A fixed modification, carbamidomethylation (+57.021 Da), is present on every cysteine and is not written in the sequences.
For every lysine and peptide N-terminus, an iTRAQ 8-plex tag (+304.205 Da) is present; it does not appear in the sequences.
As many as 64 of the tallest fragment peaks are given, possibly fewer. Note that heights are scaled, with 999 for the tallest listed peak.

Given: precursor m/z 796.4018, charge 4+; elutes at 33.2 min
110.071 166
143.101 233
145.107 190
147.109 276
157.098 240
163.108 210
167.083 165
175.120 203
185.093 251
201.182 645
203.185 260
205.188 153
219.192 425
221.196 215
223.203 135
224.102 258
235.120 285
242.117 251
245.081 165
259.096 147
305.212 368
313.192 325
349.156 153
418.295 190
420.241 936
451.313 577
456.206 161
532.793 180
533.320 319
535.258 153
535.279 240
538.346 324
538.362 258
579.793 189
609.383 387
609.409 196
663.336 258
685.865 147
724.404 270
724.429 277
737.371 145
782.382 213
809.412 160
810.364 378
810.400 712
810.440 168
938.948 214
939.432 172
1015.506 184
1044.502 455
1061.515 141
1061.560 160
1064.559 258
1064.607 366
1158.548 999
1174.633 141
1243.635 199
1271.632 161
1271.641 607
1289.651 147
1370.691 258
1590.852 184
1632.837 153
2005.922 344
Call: N[+0.9840]N[+0.9840]AGFPHNIVFDEDEIPSGVDASK
Estimated confidence: 0.99
Also possible: none in contention
Modifications: deamidation on N1 and deamidation on N2
Chemical formula: C126[13C]14H212N34[15N]2O48
Calculated mass: 3181.5665 Da
Mass error: +3.6 ppm
Explained intensity: 44%
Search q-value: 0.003
Measured neutral mass: 3181.578 Da
Residues whose order the peaks leave open: A3-G4, P6-H7, F11-D14, P17-V20
Fragment assignments: 451.31 [y1]; 538.35 [y2]; 609.38 [y3]; 724.40 [y4]; 1064.61 [y8]; 532.79 [y8^2]; 420.24 [b1]; 535.26 [b2]; 663.34 [b4]; 810.40 [b5]; 1044.50 [b7]; 1158.55 [b8]; 1271.63 [b9]; 1370.69 [b10]; 685.87 [b10^2]; 938.95 [b14^2]; 2005.92 [b15]; 1061.52 [y17-17^2]; 1243.64 [a9]; 456.21 [internal-PSGVD]; 110.07 [immonium H]; 305.21 [cleaved tag]

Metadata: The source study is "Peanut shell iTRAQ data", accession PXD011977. The sample originates from Arachis hypogaea. Sample conditions: run type: fraction series; material: shell; extract: high-pH reversed-phase peptide fraction; itraq channels: mixed treatment conditions. The protease used was trypsin. Data acquired on TripleTOF 5600.